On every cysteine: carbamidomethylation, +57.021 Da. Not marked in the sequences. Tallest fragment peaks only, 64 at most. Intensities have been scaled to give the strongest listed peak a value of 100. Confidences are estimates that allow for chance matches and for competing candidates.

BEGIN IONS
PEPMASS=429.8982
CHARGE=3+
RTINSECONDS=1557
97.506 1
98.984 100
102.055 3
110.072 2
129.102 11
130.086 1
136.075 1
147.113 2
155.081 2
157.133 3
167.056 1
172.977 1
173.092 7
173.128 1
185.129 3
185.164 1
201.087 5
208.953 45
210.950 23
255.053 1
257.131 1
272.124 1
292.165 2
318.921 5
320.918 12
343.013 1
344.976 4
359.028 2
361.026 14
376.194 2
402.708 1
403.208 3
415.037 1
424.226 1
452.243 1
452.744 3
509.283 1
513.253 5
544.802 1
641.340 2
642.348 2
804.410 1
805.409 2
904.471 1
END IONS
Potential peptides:
1. AEAIVYKHGSGR - 90%
Theoretical neutral mass: 1286.6731 Da
Error: -0.3 ppm
Bond coverage: 6 of 11
Source protein: Small ribosomal subunit protein uS9m (MRPS9, P82933)
Observed mass: 1286.673 Da
Order not fixed by the main ion series: A1-E2, Y6-K7, G9-R12
Interpreted peaks: 102.06 (immonium E); 110.07 (immonium H); 136.08 (immonium Y); 173.09 (a2); 201.09 (b2); 257.13 (y5^2); 272.12 (b3); 376.19 (y4); 402.71 (y7^2); 424.23 (precursor-17^3); 452.24 (y8^2); 513.25 (y5); 804.41 (y7)

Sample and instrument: Species listed for the study: Homo sapiens and Mus musculus. Proteolytic enzyme: trypsin. The peptides were measured on Q Exactive.